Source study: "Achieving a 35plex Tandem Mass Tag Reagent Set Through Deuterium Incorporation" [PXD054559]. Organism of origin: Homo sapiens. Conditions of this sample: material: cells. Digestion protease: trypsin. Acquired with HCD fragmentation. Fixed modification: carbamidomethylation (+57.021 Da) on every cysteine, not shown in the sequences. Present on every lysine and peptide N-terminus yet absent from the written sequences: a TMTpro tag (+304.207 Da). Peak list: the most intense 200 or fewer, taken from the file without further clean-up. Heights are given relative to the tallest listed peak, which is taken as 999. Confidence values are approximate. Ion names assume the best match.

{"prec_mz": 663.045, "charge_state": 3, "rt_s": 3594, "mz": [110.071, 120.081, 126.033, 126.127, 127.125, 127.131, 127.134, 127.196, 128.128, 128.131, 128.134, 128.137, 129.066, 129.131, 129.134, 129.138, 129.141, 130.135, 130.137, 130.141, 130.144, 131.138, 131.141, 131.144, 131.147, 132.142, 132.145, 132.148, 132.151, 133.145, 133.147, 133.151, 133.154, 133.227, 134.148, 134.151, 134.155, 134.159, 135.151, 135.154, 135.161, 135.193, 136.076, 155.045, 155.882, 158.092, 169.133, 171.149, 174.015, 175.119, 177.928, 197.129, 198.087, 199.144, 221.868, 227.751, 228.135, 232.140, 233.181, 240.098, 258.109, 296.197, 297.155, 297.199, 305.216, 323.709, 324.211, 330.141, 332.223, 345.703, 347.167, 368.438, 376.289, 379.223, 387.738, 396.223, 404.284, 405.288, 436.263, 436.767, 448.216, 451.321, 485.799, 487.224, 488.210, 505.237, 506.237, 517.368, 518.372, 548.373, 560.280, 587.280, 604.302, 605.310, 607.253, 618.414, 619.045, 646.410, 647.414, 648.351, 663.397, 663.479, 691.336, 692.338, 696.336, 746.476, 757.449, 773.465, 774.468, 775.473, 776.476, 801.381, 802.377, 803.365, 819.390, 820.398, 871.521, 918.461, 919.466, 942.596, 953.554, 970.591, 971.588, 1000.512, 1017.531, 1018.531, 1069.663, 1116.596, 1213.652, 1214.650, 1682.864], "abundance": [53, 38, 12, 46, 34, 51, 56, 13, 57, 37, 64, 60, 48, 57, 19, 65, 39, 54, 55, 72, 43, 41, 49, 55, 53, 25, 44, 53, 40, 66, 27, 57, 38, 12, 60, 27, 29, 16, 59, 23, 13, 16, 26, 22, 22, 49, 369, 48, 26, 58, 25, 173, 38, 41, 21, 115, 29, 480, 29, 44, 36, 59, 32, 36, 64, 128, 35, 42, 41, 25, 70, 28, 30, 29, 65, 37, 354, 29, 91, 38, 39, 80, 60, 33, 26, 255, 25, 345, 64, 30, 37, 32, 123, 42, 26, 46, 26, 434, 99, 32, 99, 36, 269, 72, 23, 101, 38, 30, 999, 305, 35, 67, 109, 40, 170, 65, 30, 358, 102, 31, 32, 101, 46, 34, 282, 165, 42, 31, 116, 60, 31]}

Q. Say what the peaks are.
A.
175.119 → y1 +R
232.140 → y2 +G
347.167 → y3 +D
448.216 → y4 +T
505.237 → y5 +G
604.302 → y6 +V
691.336 → y7 +S
819.390 → y8 +Q
918.461 → y9 +V
1017.531 → y10 +V
1116.596 → y11 +V
1213.652 → y12 +P
404.284 → b1 +V
517.368 → b2 +L
646.410 → b3 +E
774.468 → b4 +Q
871.521 → b5 +P
970.591 → b6 +V
1069.663 → b7 +V
158.092 → y1-NH3
330.141 → y3-NH3
487.224 → y5-H2O
488.210 → y5-NH3
587.280 → y6-NH3
801.381 → y8-H2O
802.377 → y8-NH3
1000.512 → y10-NH3
757.449 → b4-NH3
953.554 → b6-NH3
376.289 → a1
618.414 → a3
746.476 → a4
942.596 → a6
169.133 → internal-PV-CO
171.149 → internal-VV-CO
197.129 → internal-PV
199.144 → internal-VV
228.135 → internal-VQ
240.098 → internal-EQ-H2O
258.109 → internal-EQ
296.197 → internal-PVV
305.216 → cleaved tag
126.127 → reporter
127.125 → reporter
127.131 → reporter
127.134 → reporter
128.128 → reporter
128.131 → reporter
128.134 → reporter
128.137 → reporter
129.131 → reporter
129.134 → reporter
129.138 → reporter
129.141 → reporter
130.135 → reporter
130.137 → reporter
130.141 → reporter
130.144 → reporter
131.138 → reporter
131.141 → reporter
131.144 → reporter
131.147 → reporter
132.142 → reporter
132.145 → reporter
132.148 → reporter
132.151 → reporter
133.145 → reporter
133.147 → reporter
133.151 → reporter
133.154 → reporter
134.148 → reporter
134.151 → reporter
134.155 → reporter
134.159 → reporter
135.151 → reporter
135.154 → reporter
135.161 → reporter
405.288 → b1 isotope
506.237 → y5 isotope
518.372 → b2 isotope
605.310 → y6 isotope
647.414 → b3 isotope
692.338 → y7 isotope
775.473 → b4 isotope
776.476 → b4 2nd isotope
820.398 → y8 isotope
919.466 → y9 isotope
971.588 → b6 isotope
1018.531 → y10 isotope
1214.650 → y12 isotope

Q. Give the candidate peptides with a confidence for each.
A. VLEQPVVVQSVGTDGR
Chance of being right: 0.99
Alternative assignments: -

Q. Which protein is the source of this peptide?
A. Large ribosomal subunit protein mL37 (MRPL37, Q9BZE1), residues 335 to 350.

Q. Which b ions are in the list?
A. b1, b2, b3, b4, b5, b6 and b7.